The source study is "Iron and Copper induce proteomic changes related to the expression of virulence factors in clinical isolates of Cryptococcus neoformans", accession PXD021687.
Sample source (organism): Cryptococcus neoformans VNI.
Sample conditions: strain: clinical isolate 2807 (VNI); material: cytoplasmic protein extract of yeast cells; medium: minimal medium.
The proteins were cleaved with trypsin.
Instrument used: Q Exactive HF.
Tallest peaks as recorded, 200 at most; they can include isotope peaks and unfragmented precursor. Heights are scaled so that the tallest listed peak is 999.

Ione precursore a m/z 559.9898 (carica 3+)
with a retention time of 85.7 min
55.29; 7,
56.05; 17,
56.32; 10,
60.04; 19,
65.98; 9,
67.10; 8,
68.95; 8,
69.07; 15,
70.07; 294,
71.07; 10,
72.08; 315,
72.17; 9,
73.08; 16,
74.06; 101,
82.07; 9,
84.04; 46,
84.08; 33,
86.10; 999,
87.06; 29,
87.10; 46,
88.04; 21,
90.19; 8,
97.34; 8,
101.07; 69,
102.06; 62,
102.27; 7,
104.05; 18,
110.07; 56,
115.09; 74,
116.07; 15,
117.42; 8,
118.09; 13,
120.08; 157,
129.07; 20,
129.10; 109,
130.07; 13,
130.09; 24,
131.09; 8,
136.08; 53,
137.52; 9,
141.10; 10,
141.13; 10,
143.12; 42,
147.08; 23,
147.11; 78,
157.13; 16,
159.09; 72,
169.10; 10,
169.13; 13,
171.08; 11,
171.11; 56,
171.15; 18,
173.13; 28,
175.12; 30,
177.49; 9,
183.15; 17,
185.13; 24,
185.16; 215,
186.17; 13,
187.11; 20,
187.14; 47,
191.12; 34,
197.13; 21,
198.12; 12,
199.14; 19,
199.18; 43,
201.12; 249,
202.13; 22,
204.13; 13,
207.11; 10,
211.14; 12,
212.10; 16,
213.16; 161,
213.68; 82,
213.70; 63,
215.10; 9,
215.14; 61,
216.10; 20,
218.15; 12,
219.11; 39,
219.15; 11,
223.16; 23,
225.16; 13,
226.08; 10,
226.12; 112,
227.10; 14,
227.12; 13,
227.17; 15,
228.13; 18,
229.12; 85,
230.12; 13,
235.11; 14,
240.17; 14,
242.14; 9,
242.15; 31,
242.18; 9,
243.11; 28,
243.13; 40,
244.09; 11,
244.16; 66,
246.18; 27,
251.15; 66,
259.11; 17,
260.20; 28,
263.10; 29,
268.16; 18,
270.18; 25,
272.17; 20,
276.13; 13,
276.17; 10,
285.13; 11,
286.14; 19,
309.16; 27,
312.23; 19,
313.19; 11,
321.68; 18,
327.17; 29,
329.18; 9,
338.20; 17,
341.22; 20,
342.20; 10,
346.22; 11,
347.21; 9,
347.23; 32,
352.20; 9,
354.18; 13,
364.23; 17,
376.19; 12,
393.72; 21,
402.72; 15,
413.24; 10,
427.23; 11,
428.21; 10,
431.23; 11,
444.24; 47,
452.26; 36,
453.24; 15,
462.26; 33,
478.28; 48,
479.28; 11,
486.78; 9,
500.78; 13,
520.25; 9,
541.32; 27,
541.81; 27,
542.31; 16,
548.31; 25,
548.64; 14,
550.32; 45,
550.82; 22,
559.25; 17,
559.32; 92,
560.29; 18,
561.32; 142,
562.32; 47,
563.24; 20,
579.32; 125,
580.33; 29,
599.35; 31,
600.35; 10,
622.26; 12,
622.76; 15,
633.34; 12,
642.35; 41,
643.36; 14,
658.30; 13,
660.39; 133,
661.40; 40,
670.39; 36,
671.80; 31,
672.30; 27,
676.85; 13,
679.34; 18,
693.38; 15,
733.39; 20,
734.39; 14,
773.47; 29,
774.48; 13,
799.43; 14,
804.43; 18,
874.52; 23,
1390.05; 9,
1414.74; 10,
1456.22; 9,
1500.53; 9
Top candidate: HLLNTPQTLVVDSLK
Match confidence: 0.99
Elemental formula: C75H128N20O23; Intensity explained: 62%; Bonds covered: 11 of 14; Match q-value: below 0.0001; Source protein: Dihydroxyacetone kinase (CNAG_02799, J9VIA1); Neutral mass: 1676.948 Da
Ion assignments: 147.11 [y1] | 74.06 [y1++] | 260.20 [y2] | 347.23 [y3] | 462.26 [y4] | 660.39 [y6] | 773.47 [y7] | 874.52 [y8] | 550.32 [y10++] | 251.15 [b2] | 364.23 [b3] | 478.28 [b4] | 579.32 [b5] | 804.43 [b7] | 402.72 [b7++] | 453.24 [b8++] | 129.10 [y1-H2O] | 130.09 [y1-NH3] | 242.18 [y2-H2O] | 444.24 [y4-H2O] | 541.32 [y10-H2O++] | 541.81 [y10-NH3++] | 346.22 [b3-H2O] | 393.72 [b7-H2O++] | 500.78 [b9-H2O++] | 223.16 [a2] | 171.15 [int(VV-CO)] | 173.13 [int(SL-CO)] | 185.16 [int(LV-CO)] | 187.11 [int(VD-CO)] | 187.14 [int(TL-CO)] | 197.13 [int(TL-H2O)] | 198.12 [int(PQ-CO)] | 199.14 [int(VV)] | 199.18 [int(LL-CO)] | 201.12 [int(SL)] | 213.16 [int(LV)] | 215.10 [int(VD)] | 215.14 [int(TL)] | 216.10 [int(NT)] | 226.12 [int(PQ)] | 227.17 [int(LL)] | 228.13 [int(LN)] | 309.16 [int(TPQ-H2O)] | 312.23 [int(LVV)] | 327.17 [int(TPQ)] | 329.18 [int(LNT)] | 341.22 [int(LLN)] | 428.21 [int(TPQT)] | 60.04 [imm(S)] | 70.07 [imm(P)] | 72.08 [imm(V)] | 84.04 [imm(Q-NH3)] | 84.08 [imm(K-NH3)] | 86.10 [imm(L/I)] | 87.06 [imm(N)] | 88.04 [imm(D)] | 101.07 [imm(Q)] | 110.07 [imm(H)] | 71.07 [imm(P) isotope] | 73.08 [imm(V) isotope] | 87.10 [imm(L/I) isotope] | 186.17 [int(LV-CO) isotope] | 202.13 [int(SL) isotope] | 227.12 [int(PQ) isotope] | 479.28 [b4 isotope] | 542.31 [y10-NH3++ isotope] | 550.82 [y10++ isotope] | 580.33 [b5 isotope] | 661.40 [y6 isotope] | 774.48 [y7 isotope]